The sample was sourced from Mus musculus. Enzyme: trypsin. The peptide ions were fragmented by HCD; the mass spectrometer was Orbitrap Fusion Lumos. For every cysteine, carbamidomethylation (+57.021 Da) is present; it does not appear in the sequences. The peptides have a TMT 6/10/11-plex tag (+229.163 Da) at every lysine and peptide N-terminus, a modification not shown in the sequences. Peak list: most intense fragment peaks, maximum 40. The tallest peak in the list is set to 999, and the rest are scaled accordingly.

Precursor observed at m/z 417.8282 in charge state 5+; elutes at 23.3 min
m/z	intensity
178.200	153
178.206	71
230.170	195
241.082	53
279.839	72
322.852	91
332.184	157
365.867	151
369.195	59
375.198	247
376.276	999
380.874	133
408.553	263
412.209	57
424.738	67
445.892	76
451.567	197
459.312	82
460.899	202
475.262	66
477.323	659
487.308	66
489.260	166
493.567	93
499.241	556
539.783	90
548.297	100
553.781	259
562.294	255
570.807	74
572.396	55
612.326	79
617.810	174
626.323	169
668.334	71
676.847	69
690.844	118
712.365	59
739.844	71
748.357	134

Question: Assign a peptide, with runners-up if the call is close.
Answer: RGHREEEQEDLTK
Conf.: 99%

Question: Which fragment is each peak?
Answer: {"376.276": "y1", "477.323": "y2", "332.184": "b6^3+", "562.294": "b7^2+", "375.198": "b7^3+", "626.323": "b8^2+", "690.844": "b9^2+", "460.899": "b9^3+", "748.357": "b10^2+", "499.241": "b10^3+", "459.312": "y2-H2O", "572.396": "y3-H2O", "424.738": "b5-NH3^2+", "489.260": "b6-NH3^2+", "553.781": "b7-NH3^2+", "617.810": "b8-NH3^2+", "739.844": "b10-NH3^2+", "230.170": "cleaved tag"}

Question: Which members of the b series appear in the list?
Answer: b6, b7, b8, b9 and b10.